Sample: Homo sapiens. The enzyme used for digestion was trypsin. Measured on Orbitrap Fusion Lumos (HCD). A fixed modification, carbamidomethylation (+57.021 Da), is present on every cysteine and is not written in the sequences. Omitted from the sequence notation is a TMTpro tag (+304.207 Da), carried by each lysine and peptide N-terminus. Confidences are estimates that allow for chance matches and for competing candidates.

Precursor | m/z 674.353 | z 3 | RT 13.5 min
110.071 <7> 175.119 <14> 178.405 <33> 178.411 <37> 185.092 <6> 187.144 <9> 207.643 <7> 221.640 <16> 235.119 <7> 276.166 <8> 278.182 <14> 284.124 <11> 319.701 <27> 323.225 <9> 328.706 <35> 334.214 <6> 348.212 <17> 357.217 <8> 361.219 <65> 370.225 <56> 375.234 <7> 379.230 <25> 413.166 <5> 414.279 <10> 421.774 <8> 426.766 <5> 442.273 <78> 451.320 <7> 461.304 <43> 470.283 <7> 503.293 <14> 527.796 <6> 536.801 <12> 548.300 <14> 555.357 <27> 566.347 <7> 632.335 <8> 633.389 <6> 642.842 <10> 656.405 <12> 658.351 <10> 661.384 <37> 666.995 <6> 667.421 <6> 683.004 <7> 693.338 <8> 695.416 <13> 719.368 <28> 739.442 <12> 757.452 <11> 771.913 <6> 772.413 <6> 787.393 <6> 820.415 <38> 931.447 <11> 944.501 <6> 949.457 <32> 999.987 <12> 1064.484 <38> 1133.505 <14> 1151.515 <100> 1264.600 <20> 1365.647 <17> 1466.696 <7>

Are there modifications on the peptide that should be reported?
No reportable modification.

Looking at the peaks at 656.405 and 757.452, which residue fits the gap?
Between the peaks lies a gap of 101.047, matching threonine (T), for which the residue mass is 101.048.

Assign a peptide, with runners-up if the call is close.
HITTISDETSEQVTR, 99%

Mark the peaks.
- immonium H, 110.071
- y1, 175.119
- b1^2+, 221.640
- y2, 276.166
- b2^2+, 278.182
- b3-H2O^2+, 319.701
- b3^2+, 328.706
- b4-H2O^2+, 370.225
- y3, 375.234
- b4^2+, 379.230
- a1, 414.279
- b5-H2O^2+, 426.766
- b1, 442.273
- b6-H2O^2+, 470.283
- y4, 503.293
- b7-H2O^2+, 527.796
- b7^2+, 536.801
- b2, 555.357
- y5, 632.335
- b9-H2O^2+, 642.842
- b3, 656.405
- y6, 719.368
- b4-H2O, 739.442
- b4, 757.452
- y7, 820.415
- y8-H2O, 931.447
- y8, 949.457
- y9, 1064.484
- y10-H2O, 1133.505
- y10, 1151.515
- y11, 1264.600
- y12, 1365.647
- y13, 1466.696